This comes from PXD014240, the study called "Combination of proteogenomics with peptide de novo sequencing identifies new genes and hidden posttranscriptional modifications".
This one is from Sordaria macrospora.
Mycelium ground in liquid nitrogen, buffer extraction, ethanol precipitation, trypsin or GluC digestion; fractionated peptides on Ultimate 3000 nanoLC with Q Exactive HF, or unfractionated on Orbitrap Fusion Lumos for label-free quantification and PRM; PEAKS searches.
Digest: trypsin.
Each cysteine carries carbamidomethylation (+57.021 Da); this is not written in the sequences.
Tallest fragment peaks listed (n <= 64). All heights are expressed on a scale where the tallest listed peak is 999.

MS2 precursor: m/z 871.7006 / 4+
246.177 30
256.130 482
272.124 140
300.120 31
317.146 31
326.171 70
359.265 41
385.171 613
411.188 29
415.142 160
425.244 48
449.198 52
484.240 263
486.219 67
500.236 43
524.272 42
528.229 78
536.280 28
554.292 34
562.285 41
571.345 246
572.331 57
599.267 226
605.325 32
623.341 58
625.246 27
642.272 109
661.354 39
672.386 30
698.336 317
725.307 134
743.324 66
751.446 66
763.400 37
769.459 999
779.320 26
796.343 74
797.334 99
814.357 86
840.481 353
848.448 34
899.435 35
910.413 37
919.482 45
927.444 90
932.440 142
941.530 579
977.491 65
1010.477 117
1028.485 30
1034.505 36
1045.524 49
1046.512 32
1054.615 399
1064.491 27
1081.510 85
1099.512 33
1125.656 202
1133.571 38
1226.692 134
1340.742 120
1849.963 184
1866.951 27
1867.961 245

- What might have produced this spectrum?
  [+42.0106]-AAAEVDVAYLSTQVGVPDSDLNTALTAPTPDLVK
Chance of being right: 99%
Lower-ranked matches: none found

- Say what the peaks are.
  y3+ = 359.27 | y5+ = 571.35 | y6+ = 672.39 | y8+ = 840.48 | y9+ = 941.53 | y10+ = 1054.62 | y11+ = 1125.66 | y12+ = 1226.69 | y13+ = 1340.74 | y18+ = 1867.96 | b3+ = 256.13 | b4+ = 385.17 | b5+ = 484.24 | b6+ = 599.27 | b7+ = 698.34 | b9+ = 932.44 | b10+ = 1045.52 | y18-H2O+ = 1849.96 | internal AAE = 272.12 | internal PDS = 300.12 | internal STQ = 317.15 | internal PDL = 326.17 | internal PTPD = 411.19 | internal PTPDL = 524.27 | internal PDSDL = 528.23 | internal PTPDLV = 623.34 | internal PDSDLN = 642.27

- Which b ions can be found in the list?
  b3, b4, b5, b6, b7, b9 and b10.

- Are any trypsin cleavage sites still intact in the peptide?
  There are none.

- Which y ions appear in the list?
  y3, y5, y6, y8, y9, y10, y11, y12, y13 and y18.